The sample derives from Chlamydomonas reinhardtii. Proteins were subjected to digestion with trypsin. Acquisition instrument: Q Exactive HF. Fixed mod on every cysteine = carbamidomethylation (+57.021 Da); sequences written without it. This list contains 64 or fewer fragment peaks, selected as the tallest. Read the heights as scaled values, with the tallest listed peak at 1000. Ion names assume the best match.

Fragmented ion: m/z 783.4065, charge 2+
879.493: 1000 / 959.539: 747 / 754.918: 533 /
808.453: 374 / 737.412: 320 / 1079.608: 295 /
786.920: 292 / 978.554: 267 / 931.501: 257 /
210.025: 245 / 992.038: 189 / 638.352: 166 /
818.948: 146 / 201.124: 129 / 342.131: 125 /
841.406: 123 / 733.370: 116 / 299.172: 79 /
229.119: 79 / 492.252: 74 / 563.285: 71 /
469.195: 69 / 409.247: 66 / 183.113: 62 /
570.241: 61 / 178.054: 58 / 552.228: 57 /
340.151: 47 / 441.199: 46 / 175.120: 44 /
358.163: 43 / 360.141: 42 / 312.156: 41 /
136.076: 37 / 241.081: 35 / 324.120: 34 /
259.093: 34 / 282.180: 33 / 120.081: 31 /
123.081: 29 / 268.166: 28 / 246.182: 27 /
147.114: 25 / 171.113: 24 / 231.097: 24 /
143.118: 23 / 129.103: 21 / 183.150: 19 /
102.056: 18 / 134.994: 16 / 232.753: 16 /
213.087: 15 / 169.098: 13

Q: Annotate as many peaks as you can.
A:
mz,ion
102.056,a1
129.103,y1-H2O
136.076,Imm-Y
143.118,int. VA-CO
147.114,y1
171.113,int. VA
201.124,a2
213.087,int. ET-H2O
229.119,b2
231.097,int. ET
241.081,int. EE-H2O
246.182,y2
259.093,int. EE
340.151,b3-H2O
342.131,int. EET-H2O
358.163,b3
360.141,int. EET
409.247,y3
469.195,b4-H2O
570.241,b5-H2O
638.352,y6
737.412,y7
808.453,y8
879.493,y9
978.554,y10
1079.608,y11

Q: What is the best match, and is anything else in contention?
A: EVEETVAAVASAYVK
ID confidence: 0.99
Not ruled out: -

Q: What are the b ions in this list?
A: b2 and b3.

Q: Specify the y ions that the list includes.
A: y1, y2, y3, y6, y7, y8, y9, y10 and y11.

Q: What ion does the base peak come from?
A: m/z: 879.493 | Ion: y9 | Description: the last 9 residues (AAVASAYVK), charge 1+